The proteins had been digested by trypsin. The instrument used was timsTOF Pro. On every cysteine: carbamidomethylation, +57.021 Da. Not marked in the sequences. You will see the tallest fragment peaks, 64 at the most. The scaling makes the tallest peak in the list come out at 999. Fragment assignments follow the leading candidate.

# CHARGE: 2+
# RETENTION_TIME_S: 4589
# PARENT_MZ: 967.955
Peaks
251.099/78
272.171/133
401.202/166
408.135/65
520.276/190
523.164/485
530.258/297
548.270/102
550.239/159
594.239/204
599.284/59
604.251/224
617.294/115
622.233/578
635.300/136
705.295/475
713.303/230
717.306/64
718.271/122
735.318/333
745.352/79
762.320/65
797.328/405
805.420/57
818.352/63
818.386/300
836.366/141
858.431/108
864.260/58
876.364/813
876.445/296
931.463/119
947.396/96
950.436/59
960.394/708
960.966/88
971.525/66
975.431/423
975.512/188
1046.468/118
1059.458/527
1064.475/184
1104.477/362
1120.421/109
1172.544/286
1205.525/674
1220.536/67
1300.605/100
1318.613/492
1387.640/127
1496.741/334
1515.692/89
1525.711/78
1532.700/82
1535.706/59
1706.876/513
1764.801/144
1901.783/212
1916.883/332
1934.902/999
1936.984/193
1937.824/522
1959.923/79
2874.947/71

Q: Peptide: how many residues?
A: The peptide has 17 residues.

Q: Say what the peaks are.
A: {"797.328": "y7", "960.394": "y8", "1059.458": "y9", "1172.544": "y10", "1300.605": "y11", "1387.640": "y12", "818.386": "y14++", "1764.801": "y15", "401.202": "b4", "548.270": "b5", "635.300": "b6", "876.445": "b8", "975.512": "b9", "530.258": "b5-H2O", "617.294": "b6-H2O", "745.352": "b7-H2O", "858.431": "b8-H2O", "520.276": "a5", "1934.902": "precursor", "523.164": "YDDE internal"}

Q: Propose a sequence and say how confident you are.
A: GLETFSQLVYDDEYGAK
Assignment confidence: confident, 99%

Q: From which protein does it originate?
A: Beta-hexosaminidase (hexb, A0A1S3KXI5, Salmo salar), residues 157 to 173; number of other genes with the same peptide: 1.

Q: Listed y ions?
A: y7, y8, y9, y10, y11, y12, y14 and y15.

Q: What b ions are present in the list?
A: b4, b5, b6, b8 and b9.

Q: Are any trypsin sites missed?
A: Zero.